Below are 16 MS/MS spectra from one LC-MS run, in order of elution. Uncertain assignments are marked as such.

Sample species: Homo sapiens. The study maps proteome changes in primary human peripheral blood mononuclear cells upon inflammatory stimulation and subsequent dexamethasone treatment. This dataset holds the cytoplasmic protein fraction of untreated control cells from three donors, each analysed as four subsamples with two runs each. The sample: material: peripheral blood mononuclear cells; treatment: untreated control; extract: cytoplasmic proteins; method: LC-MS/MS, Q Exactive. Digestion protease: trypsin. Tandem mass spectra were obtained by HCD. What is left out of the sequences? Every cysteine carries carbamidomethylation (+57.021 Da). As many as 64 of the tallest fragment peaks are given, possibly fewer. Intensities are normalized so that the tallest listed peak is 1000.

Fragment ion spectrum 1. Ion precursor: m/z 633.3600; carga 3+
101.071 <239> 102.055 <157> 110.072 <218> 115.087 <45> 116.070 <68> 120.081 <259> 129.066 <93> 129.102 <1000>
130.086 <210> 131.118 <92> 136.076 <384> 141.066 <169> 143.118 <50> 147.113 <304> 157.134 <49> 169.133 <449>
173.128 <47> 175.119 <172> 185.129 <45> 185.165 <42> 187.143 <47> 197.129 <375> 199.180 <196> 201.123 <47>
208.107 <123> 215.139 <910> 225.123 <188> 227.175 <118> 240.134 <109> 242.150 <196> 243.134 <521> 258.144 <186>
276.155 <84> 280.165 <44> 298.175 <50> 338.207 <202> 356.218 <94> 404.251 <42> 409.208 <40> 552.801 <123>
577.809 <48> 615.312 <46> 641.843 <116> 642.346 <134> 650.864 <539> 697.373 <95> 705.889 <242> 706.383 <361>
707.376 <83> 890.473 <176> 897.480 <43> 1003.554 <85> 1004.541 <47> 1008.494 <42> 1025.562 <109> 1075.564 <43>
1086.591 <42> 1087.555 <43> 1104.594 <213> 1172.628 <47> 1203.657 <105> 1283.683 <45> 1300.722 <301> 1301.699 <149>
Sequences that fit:
- ELLLQPVTISRNEKEK as its M+1 isotope (uncertain)
- ELLLQ[Deamidated]PVTISRNEKEK (uncertain)
Deamidation and a 13C precursor both add about 1 Da.
Interpreted peaks for the leading candidate:
101.071 Imm-Q
102.055 a1
129.102 y1-H2O
130.086 y1-NH3
147.113 y1
169.133 internal-PV-CO
173.128 internal-VT-CO
197.129 internal-PV
199.180 internal-LL-CO
201.123 internal-VT
215.139 a2
225.123 b2-H2O
227.175 internal-LL
242.150 internal-LQ
243.134 b2
258.144 y2-H2O
276.155 y2
280.165 internal-PVT-H2O
298.175 internal-PVT
338.207 b3-H2O
356.218 b3
404.251 y3
552.801 y9 2+
642.346 y11-NH3 2+
650.864 y11 2+
705.889 y12-H2O 2+
706.383 y12-NH3 2+
890.473 y7
1003.554 y8
1086.591 y9-H2O
1104.594 y9
1203.657 y10
1283.683 y11-NH3
1300.722 y11

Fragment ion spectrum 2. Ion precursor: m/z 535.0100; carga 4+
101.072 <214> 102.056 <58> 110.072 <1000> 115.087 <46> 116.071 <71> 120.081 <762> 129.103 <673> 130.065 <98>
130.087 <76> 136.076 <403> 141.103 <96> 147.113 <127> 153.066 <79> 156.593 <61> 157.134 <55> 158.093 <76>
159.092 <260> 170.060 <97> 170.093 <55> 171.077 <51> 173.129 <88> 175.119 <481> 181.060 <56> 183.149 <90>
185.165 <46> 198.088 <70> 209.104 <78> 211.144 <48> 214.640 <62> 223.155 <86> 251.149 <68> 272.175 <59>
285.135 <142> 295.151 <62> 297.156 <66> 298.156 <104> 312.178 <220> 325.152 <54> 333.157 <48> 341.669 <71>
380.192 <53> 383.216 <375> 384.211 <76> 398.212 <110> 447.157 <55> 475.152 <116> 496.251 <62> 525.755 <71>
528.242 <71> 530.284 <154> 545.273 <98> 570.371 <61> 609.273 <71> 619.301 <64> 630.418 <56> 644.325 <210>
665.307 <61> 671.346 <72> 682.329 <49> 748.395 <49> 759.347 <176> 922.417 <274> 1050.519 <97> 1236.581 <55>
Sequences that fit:
- [Acetyl]-M[Oxidation]NTVFHIWKYDNFAHR (secure)
Molecular formula: C99H137N27O25S
Calculated mass: 2136.0000 Da
Interpreted peaks:
110.072 Imm-H
120.081 Imm-F
136.076 Imm-Y
156.593 y2 2+
158.093 y1-NH3
159.092 Imm-W
175.119 y1
209.104 internal-AH
223.155 internal-HI-CO
251.149 internal-HI
285.135 internal-FH
295.151 y2-NH3
312.178 y2
333.157 internal-NFA
383.216 y3
496.251 y11 3+
525.755 y8 2+
530.284 y4
545.273 y12 3+
644.325 y5
759.347 y6
922.417 y7
1050.519 y8
1236.581 y9

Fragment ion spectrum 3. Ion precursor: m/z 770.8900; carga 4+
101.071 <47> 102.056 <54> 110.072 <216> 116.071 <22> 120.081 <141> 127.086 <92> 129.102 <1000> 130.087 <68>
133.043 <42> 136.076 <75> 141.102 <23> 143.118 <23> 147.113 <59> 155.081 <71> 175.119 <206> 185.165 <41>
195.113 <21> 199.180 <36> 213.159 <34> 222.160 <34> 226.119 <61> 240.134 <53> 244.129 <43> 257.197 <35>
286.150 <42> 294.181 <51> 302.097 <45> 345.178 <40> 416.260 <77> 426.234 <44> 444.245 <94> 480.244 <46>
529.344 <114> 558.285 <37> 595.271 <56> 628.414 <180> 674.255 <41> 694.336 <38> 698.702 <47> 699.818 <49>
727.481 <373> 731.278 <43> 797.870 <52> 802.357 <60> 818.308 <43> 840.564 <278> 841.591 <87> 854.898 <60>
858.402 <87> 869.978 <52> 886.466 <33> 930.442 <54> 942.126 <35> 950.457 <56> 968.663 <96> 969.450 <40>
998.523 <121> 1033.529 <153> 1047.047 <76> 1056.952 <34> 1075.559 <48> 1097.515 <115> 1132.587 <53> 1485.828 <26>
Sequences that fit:
- KKGEDEDKGPPCGPVNCNEKIVVLLQR as its M+1 isotope (probable)
Molecular formula: C130H219N39O43S2
Calculated mass: 3078.5590 Da
Interpreted peaks:
101.071 Imm-Q
102.056 Imm-E
127.086 internal-GP-CO
129.102 b2 2+
133.043 Imm-C(cam)
155.081 internal-GP
175.119 y1
185.165 internal-IV-CO
195.113 internal-PP
213.159 internal-IV
244.129 internal-DK
257.197 b2
286.150 y2-NH3
302.097 internal-GED
416.260 y3
426.234 b4-NH3
529.344 y4
558.285 b5
628.414 y5
699.818 b13 2+
727.481 y6
797.870 b15 2+
802.357 b7
840.564 y7
854.898 b16 2+
869.978 y15 2+
930.442 b8
968.663 y8
969.450 b9-H2O
998.523 y17 2+
1047.047 y18 2+
1075.559 y19 2+
1485.828 y12

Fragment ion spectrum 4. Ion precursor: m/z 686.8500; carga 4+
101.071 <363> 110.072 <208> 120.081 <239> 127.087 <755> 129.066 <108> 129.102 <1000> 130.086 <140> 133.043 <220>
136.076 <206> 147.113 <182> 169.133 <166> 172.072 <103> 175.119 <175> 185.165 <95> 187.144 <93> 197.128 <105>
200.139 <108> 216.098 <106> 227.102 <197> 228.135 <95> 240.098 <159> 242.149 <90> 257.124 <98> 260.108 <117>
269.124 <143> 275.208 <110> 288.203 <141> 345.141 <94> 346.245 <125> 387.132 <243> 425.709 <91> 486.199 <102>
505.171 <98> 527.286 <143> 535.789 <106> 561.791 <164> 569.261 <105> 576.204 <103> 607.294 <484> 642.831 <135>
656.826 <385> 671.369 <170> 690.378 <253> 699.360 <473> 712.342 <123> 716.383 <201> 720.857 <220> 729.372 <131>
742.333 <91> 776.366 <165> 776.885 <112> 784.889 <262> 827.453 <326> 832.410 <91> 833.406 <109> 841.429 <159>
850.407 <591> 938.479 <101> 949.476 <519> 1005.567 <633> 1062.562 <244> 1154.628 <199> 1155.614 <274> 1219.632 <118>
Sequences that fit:
- RPACTLKPECVQQLLVCSQEAKK as its M+1 isotope (probable)
Molecular formula: C115H199N35O36S3
Calculated mass: 2742.3979 Da
Interpreted peaks:
101.071 Imm-Q
129.102 y1-H2O
130.086 y1-NH3
133.043 Imm-C(cam)
147.113 y1
200.139 internal-AK
216.098 internal-SQ
227.102 internal-PE
228.135 internal-VQ
242.149 internal-QL
257.124 internal-QQ
260.108 internal-CV
275.208 y2
345.141 internal-SQE
346.245 y3
387.132 internal-PEC
425.709 y7 2+
486.199 internal-PECV
505.171 internal-CSQE
607.294 b10 2+
656.826 b11 2+
671.369 a6
690.378 y6
699.360 b6
712.342 b12-NH3 2+
716.383 y12 2+
720.857 b12 2+
776.366 b13-NH3 2+
784.889 b13 2+
827.453 b7
841.429 b14 2+
850.407 y7
949.476 y8
1062.562 y9

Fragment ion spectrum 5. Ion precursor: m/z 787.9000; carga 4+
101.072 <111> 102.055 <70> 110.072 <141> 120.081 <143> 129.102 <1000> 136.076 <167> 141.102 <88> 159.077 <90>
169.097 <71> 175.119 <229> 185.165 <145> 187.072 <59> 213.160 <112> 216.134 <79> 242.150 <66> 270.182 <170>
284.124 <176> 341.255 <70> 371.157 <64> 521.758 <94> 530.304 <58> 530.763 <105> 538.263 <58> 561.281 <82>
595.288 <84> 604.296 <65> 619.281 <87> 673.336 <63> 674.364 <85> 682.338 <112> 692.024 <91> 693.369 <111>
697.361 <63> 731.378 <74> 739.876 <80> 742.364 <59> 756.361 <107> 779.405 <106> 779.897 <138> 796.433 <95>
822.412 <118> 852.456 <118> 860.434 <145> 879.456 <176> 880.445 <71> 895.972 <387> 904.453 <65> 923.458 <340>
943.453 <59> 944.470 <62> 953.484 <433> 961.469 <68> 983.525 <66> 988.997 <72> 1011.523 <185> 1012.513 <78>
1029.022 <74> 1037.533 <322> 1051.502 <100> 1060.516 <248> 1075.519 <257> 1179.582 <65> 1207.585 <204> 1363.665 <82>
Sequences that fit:
- TGRVM[Oxidation]LGETNPADSKPGTIRGDFCIQVGR (secure)
Molecular formula: C131H218N42O44S2
Calculated mass: 3147.5554 Da
Interpreted peaks:
101.072 Imm-Q
102.055 Imm-E
120.081 Imm-F
141.102 internal-PA-CO
159.077 b2
169.097 internal-PA
175.119 y1
187.072 internal-GE
216.134 internal-SK
242.150 internal-IQ
284.124 internal-PAD
371.157 internal-PADS
538.263 b10 2+
561.281 b5
595.288 y10-H2O 2+
604.296 y10 2+
674.364 b6
692.024 y19 3+
731.378 b7
739.876 y13 2+
779.405 y14-H2O 2+
779.897 y14-NH3 2+
796.433 b8-CH4SO
852.456 y15 2+
860.434 b8
879.456 y7
895.972 y16 2+
943.453 b9-H2O
944.470 y17-H2O 2+
953.484 y17 2+
961.469 b9
988.997 y18 2+
1011.523 b10-CH4SO
1029.022 y19-NH3 2+
1037.533 y19 2+
1051.502 y9
1075.519 b10
1207.585 y10

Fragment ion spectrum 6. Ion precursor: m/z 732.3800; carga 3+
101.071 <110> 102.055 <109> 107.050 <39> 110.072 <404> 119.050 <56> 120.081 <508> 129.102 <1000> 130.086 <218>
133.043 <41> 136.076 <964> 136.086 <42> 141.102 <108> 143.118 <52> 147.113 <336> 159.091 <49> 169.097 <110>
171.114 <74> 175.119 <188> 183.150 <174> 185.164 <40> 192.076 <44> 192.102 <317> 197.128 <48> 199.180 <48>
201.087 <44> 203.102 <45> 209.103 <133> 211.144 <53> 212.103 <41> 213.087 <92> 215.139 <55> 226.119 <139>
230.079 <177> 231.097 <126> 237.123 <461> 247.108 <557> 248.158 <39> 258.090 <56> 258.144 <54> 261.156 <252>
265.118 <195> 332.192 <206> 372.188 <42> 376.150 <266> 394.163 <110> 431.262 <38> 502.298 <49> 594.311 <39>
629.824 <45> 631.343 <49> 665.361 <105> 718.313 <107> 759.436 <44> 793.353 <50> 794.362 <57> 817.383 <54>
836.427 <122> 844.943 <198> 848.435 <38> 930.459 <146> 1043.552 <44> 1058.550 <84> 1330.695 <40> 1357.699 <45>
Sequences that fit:
- YTELPYGREDVLKEAVANK (secure)
Molecular formula: C98H155N25O32
Calculated mass: 2194.1270 Da
Interpreted peaks:
102.055 Imm-E
129.102 y1-H2O
130.086 y1-NH3
136.076 Imm-Y
143.118 internal-AV-CO
147.113 y1
171.114 internal-AV
183.150 internal-LP-CO
201.087 internal-EA
203.102 internal-TE-CO
211.144 internal-LP
213.087 internal-TE-H2O
231.097 internal-TE
237.123 a2
247.108 b2-H2O
258.144 internal-KE
261.156 y2
265.118 b2
332.192 y3
376.150 b3-H2O
394.163 b3
431.262 y4
502.298 y5
631.343 y6
718.313 internal-PYGRED
759.436 y7
836.427 y15-NH3 2+
844.943 y15 2+

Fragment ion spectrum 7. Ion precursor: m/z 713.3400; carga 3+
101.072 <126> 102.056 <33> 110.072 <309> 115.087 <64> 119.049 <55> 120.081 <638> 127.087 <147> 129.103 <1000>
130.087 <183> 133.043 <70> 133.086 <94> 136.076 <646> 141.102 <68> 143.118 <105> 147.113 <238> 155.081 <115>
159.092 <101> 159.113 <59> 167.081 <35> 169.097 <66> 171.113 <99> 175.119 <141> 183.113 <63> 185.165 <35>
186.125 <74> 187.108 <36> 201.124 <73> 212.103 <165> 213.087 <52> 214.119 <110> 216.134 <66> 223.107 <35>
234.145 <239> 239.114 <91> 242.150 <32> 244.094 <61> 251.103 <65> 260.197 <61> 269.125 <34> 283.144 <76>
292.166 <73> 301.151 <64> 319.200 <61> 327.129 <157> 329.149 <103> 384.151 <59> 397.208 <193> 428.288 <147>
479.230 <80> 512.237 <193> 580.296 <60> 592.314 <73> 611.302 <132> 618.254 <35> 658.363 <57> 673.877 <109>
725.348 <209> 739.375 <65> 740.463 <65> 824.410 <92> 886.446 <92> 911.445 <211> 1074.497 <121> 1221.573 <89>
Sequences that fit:
- LGPNDQ[Deamidated]YKFYSVNVDYSK (uncertain)
- LGPN[Deamidated]DQYKFYSVNVDYSK (outside chance)
- LGPNDQYKFYSVNVDYSK as its M+1 isotope (outside chance)
Interpreted peaks for the leading candidate:
120.081 Imm-F
127.087 internal-GP-CO
129.103 y1-H2O
130.087 y1-NH3
136.076 Imm-Y
143.118 a2
147.113 y1
155.081 internal-GP
159.113 internal-SV-CO
169.097 internal-SV-H2O
171.113 b2
186.125 internal-VN-CO
187.108 internal-SV
212.103 internal-PN
214.119 internal-VN
216.134 y2-H2O
223.107 internal-YS-CO
234.145 y2
251.103 internal-YS
269.125 internal-GPN
292.166 internal-YK
301.151 internal-SVN
327.129 internal-PND
384.151 internal-GPND
397.208 y3
479.230 b5-H2O
512.237 y4
611.302 y5
725.348 y6
824.410 y7
911.445 y8
1074.497 y9
1221.573 y10

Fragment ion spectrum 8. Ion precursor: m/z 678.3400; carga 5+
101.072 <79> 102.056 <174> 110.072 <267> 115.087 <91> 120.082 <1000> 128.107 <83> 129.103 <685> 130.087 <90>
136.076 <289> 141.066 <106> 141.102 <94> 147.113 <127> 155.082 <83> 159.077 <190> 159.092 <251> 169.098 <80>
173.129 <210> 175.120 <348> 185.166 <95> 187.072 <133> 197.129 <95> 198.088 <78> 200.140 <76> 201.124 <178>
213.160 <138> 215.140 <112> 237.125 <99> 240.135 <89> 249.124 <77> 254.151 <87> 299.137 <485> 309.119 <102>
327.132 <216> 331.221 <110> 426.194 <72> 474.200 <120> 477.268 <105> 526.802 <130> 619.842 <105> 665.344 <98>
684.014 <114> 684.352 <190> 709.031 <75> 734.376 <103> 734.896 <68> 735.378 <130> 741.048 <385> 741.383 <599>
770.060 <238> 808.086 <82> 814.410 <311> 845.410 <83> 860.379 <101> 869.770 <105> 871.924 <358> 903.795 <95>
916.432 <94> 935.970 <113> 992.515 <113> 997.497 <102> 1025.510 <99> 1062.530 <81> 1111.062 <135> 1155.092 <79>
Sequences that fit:
- [Acetyl]-VTNGAFTGEISPGMIKDCGATWVVLGHSERR (probable)
Molecular formula: C146H231N43O46S2
Calculated mass: 3386.6500 Da
Interpreted peaks:
102.056 Imm-E
110.072 Imm-H
120.082 Imm-F
159.092 Imm-W
175.120 y1
215.140 a2
331.221 y2
477.268 y8 2+
526.802 y9 2+
619.842 y10 2+
684.352 y5
741.383 y6
814.410 y14 2+
871.924 y15 2+
935.970 y16 2+
992.515 y17 2+

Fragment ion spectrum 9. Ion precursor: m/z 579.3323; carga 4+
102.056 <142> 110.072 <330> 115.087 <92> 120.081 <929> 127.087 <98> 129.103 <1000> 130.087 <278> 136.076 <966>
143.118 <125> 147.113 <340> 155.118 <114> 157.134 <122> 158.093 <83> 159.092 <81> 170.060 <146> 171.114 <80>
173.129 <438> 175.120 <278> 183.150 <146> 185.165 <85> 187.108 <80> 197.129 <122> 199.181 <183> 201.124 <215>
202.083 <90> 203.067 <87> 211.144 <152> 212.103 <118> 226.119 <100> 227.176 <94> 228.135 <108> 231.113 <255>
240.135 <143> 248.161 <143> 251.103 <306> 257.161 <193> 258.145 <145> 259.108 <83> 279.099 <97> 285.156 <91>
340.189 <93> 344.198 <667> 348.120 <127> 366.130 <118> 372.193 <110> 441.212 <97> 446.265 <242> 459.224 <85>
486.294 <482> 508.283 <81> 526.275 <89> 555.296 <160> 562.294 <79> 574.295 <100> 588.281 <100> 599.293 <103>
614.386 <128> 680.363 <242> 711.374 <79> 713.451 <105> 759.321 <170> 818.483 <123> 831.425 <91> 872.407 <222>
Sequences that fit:
- LSDYSIGPNSKLNLVVKPLEK (probable)
Molecular formula: C105H176N26O32
Calculated mass: 2313.2944 Da
Interpreted peaks:
102.056 Imm-E
129.103 y1-H2O
130.087 y1-NH3
136.076 Imm-Y
147.113 y1
173.129 a2
201.124 b2
258.145 y2-H2O
340.189 internal-PLE
348.120 internal-SDY-H2O
366.130 internal-SDY
486.294 y4
614.386 y5
713.451 y6
818.483 y15 2+

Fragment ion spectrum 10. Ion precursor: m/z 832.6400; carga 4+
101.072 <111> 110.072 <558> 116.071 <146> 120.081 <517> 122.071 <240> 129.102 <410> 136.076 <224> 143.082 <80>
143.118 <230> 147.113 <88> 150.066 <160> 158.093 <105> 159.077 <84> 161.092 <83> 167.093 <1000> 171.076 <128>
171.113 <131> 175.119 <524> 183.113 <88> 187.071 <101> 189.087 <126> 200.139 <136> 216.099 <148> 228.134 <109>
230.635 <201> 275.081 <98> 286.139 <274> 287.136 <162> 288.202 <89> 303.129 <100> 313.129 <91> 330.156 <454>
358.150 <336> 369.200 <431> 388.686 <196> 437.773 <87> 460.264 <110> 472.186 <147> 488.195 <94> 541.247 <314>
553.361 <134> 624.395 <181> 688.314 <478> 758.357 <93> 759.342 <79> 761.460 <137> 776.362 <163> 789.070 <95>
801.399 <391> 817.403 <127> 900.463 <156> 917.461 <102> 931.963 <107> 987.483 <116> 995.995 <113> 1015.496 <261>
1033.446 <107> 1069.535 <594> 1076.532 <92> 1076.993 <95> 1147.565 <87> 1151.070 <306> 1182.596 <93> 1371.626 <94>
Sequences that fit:
- STNLNCSVIADVRHDGSEPCVDVLFGDGHR as its M+1 isotope (probable)
Molecular formula: C137H216N44O49S2
Calculated mass: 3325.5204 Da
Interpreted peaks:
110.072 Imm-H
120.081 Imm-F
158.093 y1-NH3
161.092 a2
171.076 b2-H2O
175.119 y1
189.087 b2
286.139 internal-ADV
303.129 b3
369.200 y3
472.186 internal-PCVD
541.247 y5
688.314 y6
801.399 y7
900.463 y8
1015.496 y9
1371.626 y12

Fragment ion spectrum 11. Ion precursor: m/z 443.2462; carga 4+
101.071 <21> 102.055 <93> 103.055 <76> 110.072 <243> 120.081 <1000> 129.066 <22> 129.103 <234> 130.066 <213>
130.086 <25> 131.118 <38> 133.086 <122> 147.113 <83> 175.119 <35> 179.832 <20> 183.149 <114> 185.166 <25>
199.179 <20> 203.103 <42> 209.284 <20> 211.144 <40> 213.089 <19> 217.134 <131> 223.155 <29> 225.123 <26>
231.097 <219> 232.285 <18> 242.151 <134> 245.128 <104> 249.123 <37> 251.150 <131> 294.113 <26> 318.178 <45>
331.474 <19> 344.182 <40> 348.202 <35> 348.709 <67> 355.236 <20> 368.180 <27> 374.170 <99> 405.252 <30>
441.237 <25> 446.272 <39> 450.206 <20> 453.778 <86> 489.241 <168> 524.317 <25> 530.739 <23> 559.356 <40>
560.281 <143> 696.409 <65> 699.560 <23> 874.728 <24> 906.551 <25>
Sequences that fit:
- TEIPFEFPLHLKGNK (secure)
Molecular formula: C84H128N20O22
Calculated mass: 1768.9512 Da
Interpreted peaks:
102.055 Imm-E
110.072 Imm-H
120.081 Imm-F
129.103 y1-H2O
130.086 y1-NH3
147.113 y1
183.149 internal-IP-CO
203.103 a2
211.144 internal-IP
213.089 b2-H2O
217.134 internal-PF-CO
223.155 internal-LH-CO
231.097 b2
245.128 internal-PF
251.150 internal-LH
318.178 y3
344.182 b3
348.202 internal-PLH
348.709 y6 2+
374.170 internal-PFE
405.252 y7 2+
441.237 b4
446.272 y4
453.778 y8 2+
559.356 y5
696.409 y6
906.551 y8

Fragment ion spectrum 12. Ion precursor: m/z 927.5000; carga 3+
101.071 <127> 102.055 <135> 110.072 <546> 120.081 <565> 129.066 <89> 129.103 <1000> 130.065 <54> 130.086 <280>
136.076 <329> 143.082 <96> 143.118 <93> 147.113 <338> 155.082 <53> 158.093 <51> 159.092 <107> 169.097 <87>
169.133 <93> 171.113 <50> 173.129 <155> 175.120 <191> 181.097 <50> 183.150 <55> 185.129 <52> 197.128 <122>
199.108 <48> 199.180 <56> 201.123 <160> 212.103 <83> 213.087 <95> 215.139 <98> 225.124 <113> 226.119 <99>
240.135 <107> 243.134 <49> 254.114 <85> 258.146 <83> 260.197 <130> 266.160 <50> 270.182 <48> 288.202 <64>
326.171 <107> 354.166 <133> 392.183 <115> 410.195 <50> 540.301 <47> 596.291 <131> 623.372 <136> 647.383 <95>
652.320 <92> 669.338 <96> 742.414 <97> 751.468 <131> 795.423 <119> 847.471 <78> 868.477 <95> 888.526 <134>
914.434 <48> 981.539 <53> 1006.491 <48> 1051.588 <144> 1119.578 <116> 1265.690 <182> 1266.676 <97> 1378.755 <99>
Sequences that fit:
- [Carbamyl]-M[Oxidation]LTELEKALNSIIDVYHKYSLIK (probable)
Molecular formula: C126H206N30O38S
Calculated mass: 2779.4830 Da
Interpreted peaks:
102.055 Imm-E
110.072 Imm-H
129.103 y1-H2O
130.086 y1-NH3
136.076 Imm-Y
147.113 y1
240.135 b2-CH4SO
260.197 y2
623.372 y5
751.468 y6
888.526 y7
1051.588 y8
1265.690 y10
1378.755 y11

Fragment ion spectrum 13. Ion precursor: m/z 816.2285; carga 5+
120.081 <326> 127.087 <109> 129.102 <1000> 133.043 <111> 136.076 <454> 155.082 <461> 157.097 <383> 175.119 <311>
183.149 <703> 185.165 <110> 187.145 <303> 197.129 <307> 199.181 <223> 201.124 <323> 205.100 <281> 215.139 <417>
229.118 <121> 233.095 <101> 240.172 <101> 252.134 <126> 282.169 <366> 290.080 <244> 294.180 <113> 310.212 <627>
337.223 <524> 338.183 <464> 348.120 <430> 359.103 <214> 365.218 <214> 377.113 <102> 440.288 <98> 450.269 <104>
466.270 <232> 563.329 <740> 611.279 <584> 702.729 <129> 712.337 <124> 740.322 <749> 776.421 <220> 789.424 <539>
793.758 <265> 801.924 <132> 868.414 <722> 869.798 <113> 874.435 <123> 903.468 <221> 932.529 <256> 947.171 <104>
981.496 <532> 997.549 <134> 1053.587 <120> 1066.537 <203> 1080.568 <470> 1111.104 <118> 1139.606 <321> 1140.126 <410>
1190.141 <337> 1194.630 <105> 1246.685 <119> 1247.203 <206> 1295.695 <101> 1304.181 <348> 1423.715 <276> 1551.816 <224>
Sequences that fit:
- LTLVCESAPGPITMDLTGDLEALKKETIVLKEGSEYR (secure)
Molecular formula: C178H298N44O60S2
Calculated mass: 4076.1061 Da
Interpreted peaks:
127.087 internal-PG-CO
133.043 Imm-C(cam)
136.076 Imm-Y
155.082 internal-PG
175.119 y1
187.145 a2
197.129 b2-H2O
201.124 internal-DL-CO
205.100 internal-TM-CO
215.139 b2
229.118 internal-DL
233.095 internal-TM
252.134 internal-PGP
290.080 internal-CE
310.212 b3-H2O
338.183 y2
348.120 internal-TMD
359.103 internal-CES-H2O
365.218 internal-PGPI
377.113 internal-CES
611.279 y5
702.729 y18 3+
740.322 y6
776.421 y13 2+
793.758 y21 3+
868.414 y7
869.798 y23 3+
874.435 b8
932.529 y16 2+
947.171 y25 3+
981.496 y8
1053.587 y18 2+
1080.568 y9
1111.104 y19 2+
1139.606 y20 2+
1190.141 y21 2+
1246.685 y22 2+
1295.695 y23-NH3 2+
1304.181 y23 2+
1423.715 y12
1551.816 y13

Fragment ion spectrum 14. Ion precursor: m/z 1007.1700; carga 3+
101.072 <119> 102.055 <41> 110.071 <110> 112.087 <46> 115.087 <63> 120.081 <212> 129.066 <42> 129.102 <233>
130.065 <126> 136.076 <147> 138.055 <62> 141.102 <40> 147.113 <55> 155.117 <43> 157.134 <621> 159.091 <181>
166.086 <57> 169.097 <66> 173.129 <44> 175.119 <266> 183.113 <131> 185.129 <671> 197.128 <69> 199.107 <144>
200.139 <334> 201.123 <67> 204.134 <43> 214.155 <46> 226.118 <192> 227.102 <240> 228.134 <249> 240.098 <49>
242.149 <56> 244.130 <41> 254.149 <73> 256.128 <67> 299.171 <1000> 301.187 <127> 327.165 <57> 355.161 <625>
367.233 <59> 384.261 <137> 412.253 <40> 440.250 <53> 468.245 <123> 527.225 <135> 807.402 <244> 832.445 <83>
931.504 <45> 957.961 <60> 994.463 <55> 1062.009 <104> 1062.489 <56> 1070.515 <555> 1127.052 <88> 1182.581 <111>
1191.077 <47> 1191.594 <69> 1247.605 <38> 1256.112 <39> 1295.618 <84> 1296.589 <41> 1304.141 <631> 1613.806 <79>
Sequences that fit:
- ALNIPEQLPQWDMCNFLVNLQYRR as its M+1 isotope (probable)
Molecular formula: C135H208N38O37S2
Calculated mass: 3017.5004 Da
Interpreted peaks:
101.072 Imm-Q
102.055 Imm-E
112.087 Imm-R-NH3
120.081 Imm-F
136.076 Imm-Y
157.134 a2
159.091 Imm-W
175.119 y1
185.129 b2
199.107 internal-PE-CO
200.139 internal-LN-CO
214.155 internal-QL-CO
226.118 internal-PQ
227.102 internal-PE
228.134 internal-LN
242.149 internal-QL
299.171 b3
355.161 internal-PEQ
384.261 a4
412.253 b4
468.245 internal-IPEQ
527.225 internal-PQWD
807.402 y12 2+
832.445 y6-NH3
931.504 y7-NH3
957.961 y14 2+
1062.009 y16-NH3 2+
1070.515 y16 2+
1127.052 y17 2+
1182.581 y18-NH3 2+
1191.077 y18 2+
1295.618 y20-NH3 2+
1304.141 y20 2+
1613.806 y12

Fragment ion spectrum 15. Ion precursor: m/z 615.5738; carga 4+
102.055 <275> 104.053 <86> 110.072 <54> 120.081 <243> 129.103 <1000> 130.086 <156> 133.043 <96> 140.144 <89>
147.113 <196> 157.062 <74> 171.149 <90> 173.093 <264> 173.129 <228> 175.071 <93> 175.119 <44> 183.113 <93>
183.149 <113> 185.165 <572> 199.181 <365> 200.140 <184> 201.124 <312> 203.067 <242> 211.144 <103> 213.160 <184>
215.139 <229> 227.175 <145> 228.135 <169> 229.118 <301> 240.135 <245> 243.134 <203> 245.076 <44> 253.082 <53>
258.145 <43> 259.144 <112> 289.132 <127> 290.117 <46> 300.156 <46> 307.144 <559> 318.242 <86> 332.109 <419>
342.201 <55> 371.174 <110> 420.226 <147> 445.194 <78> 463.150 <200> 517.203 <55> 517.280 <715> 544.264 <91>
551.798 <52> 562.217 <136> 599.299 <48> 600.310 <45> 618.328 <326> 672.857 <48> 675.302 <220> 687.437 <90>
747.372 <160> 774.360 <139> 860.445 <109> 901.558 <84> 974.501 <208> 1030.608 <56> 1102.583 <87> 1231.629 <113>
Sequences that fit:
- LVSDEMVVELIEKNLETPLCK (secure)
Molecular formula: C107H183N25O36S2
Calculated mass: 2458.2699 Da
Interpreted peaks:
102.055 Imm-E
104.053 Imm-M
129.103 y1-H2O
130.086 y1-NH3
133.043 Imm-C(cam)
147.113 y1
185.165 a2
213.160 b2
259.144 y4 2+
289.132 y2-H2O
290.117 y2-NH3
307.144 y2
332.109 internal-SDE
342.201 internal-VEL
371.174 internal-PLC
420.226 y3
463.150 internal-SDEM
517.280 y4
544.264 b5
551.798 y9 2+
600.310 y5-H2O
618.328 y5
672.857 y11 2+
675.302 b6
747.372 y6
774.360 b7
860.445 y7
974.501 y8
1102.583 y9
1231.629 y10

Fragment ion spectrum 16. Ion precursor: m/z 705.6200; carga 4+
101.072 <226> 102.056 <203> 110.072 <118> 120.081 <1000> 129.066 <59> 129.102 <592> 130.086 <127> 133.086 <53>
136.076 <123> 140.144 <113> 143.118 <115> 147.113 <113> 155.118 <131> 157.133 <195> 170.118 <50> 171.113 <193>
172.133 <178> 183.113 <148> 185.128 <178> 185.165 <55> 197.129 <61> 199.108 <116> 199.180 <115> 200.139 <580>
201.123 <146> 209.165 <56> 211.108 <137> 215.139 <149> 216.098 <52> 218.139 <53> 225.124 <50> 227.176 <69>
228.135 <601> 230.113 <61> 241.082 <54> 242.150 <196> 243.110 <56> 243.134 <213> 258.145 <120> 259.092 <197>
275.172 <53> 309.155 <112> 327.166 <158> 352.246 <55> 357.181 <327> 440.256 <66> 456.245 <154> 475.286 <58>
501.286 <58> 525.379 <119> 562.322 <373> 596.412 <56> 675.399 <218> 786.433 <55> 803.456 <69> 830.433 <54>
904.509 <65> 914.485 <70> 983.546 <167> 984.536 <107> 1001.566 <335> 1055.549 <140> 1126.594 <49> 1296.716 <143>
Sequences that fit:
- NLEVLNFFNNQIEELPTQISSLQK as its M+1 isotope (favoured)
Interpreted peaks:
101.072 Imm-Q
102.056 Imm-E
120.081 Imm-F
129.102 y1-H2O
130.086 y1-NH3
147.113 y1
171.113 internal-PT-CO
183.113 internal-IS-H2O
199.108 internal-PT
200.139 a2
201.123 internal-IS
211.108 b2-NH3
215.139 internal-LE-CO
225.124 internal-LE-H2O
228.135 b2
230.113 internal-TQ
241.082 internal-EE-H2O
242.150 internal-QI
243.110 internal-NQ
243.134 internal-LE
258.145 y2-NH3
259.092 internal-EE
275.172 y2
309.155 internal-PTQ-H2O
327.166 internal-PTQ
357.181 b3
456.245 b4
475.286 y4
501.286 y9 2+
562.322 y5
675.399 y6
786.433 y7-NH3
803.456 y7
830.433 b7
904.509 y8
983.546 y9-H2O
984.536 y9-NH3
1001.566 y9